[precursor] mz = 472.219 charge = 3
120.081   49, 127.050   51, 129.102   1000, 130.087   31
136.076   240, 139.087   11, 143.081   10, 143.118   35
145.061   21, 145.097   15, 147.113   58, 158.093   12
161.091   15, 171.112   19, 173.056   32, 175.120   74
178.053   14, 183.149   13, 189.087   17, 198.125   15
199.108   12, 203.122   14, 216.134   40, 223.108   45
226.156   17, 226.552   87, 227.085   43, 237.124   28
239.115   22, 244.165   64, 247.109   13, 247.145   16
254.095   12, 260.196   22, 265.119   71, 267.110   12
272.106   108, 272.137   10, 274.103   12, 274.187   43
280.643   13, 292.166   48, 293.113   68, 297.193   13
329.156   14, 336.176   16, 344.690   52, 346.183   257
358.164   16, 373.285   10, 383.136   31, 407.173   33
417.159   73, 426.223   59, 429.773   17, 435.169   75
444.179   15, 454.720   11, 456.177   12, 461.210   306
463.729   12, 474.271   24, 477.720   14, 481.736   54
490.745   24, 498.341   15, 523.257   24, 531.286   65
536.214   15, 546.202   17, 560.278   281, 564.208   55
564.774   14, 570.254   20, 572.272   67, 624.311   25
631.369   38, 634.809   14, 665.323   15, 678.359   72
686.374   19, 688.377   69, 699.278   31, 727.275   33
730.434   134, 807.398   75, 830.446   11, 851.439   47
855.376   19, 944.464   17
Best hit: C(+39.99)KYEYKVDGNR (75%)
Precursor neutral mass: 1413.635 Da
Peak labels: 461.210 y4 | 560.278 y5 | 346.183 y3 | 136.076 imm. Y | 272.106 b2 | 435.169 b3 | 175.120 y1 | 417.159 b3-H2O | 265.119 int. YE-CO | 688.377 y6 | 293.113 int. YE | 572.272 y9 2+ | 426.223 y7 2+ | 564.208 b4 | 481.736 y8-H2O 2+ | 344.690 y6 2+ | 292.166 int. KY | 851.439 y7 | 407.173 a3 | 727.275 b5 | 173.056 int. DG | 699.278 a5 | 490.745 y8 2+ | 145.061 int. DG-CO | 855.376 b6 | 546.202 b4-H2O | 336.176 y6-NH3 2+ | 444.179 y4-NH3 | 536.214 a4 | 477.720 b7 2+ | 329.156 y3-NH3 | 280.643 y5 2+ | 254.095 b2-H2O | 456.177 int. YEY | 158.093 y1-NH3 | 272.137 y2-NH3

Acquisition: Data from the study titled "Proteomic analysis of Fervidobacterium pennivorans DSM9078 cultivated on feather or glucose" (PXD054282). The analysed material came from Fervidobacterium pennivorans DSM 9078. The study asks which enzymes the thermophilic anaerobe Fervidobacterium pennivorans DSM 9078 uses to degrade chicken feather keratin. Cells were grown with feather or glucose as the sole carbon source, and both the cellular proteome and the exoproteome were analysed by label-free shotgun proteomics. Conditions of this sample: strain: DSM 9078; genome: CP003260. The sample was digested using trypsin. MS instrument: Orbitrap Exploris 480.